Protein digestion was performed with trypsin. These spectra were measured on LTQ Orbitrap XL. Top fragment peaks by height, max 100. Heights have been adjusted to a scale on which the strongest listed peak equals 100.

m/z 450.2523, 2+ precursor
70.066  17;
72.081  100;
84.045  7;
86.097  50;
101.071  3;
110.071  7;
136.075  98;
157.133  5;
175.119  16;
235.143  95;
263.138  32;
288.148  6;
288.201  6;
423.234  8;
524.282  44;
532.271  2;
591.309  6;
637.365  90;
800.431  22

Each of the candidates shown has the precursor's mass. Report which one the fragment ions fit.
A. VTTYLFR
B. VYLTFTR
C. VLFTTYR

B (VYLTFTR).

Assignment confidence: 99%
Ions assigned: 72.081: immonium V, 136.075: immonium Y, 235.143: a2, 637.365: y5, 86.097: immonium L/I, 524.282: y4, 263.138: b2, 800.431: y6, 175.119: y1, 423.234: y3